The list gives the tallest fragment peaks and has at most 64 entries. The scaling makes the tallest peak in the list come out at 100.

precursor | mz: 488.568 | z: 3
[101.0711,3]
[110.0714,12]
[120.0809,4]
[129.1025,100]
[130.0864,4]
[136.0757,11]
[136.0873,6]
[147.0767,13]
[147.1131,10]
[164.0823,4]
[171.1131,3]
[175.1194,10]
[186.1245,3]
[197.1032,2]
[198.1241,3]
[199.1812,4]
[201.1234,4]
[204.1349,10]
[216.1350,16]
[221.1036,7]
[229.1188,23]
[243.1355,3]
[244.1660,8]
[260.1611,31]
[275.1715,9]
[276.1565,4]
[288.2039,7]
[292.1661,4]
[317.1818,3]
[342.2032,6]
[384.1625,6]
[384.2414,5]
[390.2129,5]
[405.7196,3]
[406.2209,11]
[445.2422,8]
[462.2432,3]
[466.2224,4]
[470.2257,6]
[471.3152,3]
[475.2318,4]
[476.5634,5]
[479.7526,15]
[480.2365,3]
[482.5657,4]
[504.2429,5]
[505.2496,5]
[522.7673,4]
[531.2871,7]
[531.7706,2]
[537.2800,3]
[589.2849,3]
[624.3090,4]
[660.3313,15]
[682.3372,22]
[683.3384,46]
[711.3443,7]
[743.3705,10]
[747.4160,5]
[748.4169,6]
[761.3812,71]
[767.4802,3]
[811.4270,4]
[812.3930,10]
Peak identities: 175.1194 y1 +R, 390.2129 y3 +SQ, 537.2800 y4 +F, 624.3090 y5 +S, 711.3443 y6 +S, 812.3930 y7 +T, 475.2318 y8^2+ +H, 531.7706 y9^2+ +L, 589.2849 y10^2+ +D, 466.2224 y8-H2O^2+, 522.7673 y9-H2O^2+, 101.0711 a1, 482.5657 precursor-H2O^3+, 110.0714 Imm-H, 120.0809 Imm-F
ID: QSADLHTSSFSQR
Estimated confidence: 90%
Modified residues: none; Elemental formula: C60H94N20O23; Cleavages seen: 9 of 12; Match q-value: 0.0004; Source protein: Aminotransferase (Subgroup I) (MMP0096, Q6M122); Protein positions: 263-275; Protein's organism: Methanococcus maripaludis; Order not shown by the fragments: Q1-A3, S11-Q12

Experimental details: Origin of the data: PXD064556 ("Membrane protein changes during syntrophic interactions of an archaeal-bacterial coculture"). Species in the dataset: Nitratidesulfovibrio vulgaris str. Hildenborough and Methanococcus maripaludis S2. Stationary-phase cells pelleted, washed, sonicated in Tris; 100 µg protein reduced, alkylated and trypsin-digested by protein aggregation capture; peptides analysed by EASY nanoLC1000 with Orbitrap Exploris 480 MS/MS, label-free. Sample conditions: treatment: monoculture; material: whole cells; medium: CCMA medium, anaerobic, 37 °C; time: stationary phase. The enzyme used for digestion was trypsin. Instrument: Orbitrap Exploris 480; fragmentation: HCD.